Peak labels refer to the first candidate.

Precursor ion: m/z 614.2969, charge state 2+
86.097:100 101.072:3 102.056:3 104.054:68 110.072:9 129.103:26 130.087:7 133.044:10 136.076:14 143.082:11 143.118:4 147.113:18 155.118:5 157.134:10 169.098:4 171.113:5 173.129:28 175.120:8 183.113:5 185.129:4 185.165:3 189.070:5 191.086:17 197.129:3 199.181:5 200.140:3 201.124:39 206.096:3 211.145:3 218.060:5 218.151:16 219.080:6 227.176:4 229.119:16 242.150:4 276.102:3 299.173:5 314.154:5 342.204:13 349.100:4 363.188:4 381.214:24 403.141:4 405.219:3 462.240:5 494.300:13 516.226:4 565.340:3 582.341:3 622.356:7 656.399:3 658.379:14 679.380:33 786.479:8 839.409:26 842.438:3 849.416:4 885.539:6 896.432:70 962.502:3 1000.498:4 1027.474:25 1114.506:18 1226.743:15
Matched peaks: 86.097 is imm(L/I), 896.432 is y9, 104.054 is imm(M), 201.124 is b2, 679.380 is y7, 173.129 is a2, 839.409 is y8, 129.103 is y1-H2O, 1027.474 is y10, 381.214 is y3, 147.113 is y1, 1114.506 is y11, 191.086 is internal-SM-CO, 218.151 is y2, 136.076 is imm(Y), 494.300 is y4, 157.134 is internal-AL-CO, 133.044 is imm(C(cam)), 130.087 is y1-NH3, 622.356 is y6, 219.080 is internal-SM, 183.113 is b2-H2O, 314.154 is b3-H2O, 189.070 is internal-MG, 218.060 is internal-GC[Carbamidomethyl], 299.173 is internal-GGAL, 242.150 is internal-GAL, 185.129 is internal-AL, 349.100 is internal-MGC[Carbamidomethyl], 276.102 is internal-SMG, 200.140 is y2-H2O, 565.340 is y5
Putative peptide: LSMGC[Carbamidomethyl]GGALYAK
Confidence in the match: secure, 99%
Mods: carbamidomethylation on C5; Formula: C52H86N14O16S2; Calculated monoisotopic mass: 1226.5788 Da; Error: +0.4 ppm; Bonds covered: 11 of 11; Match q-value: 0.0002; Order not shown by the fragments: none

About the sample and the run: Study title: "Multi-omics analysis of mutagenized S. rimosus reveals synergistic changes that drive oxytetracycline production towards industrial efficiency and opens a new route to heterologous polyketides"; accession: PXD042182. The sample material stems from Streptomyces rimosus subsp. rimosus. Experimental condition: material: cells. The proteins had been digested by trypsin. Measurements were performed with Q Exactive HF as the instrument. Multiply charged fragments may be listed at their singly charged m/z, since the data were charge-deconvoluted.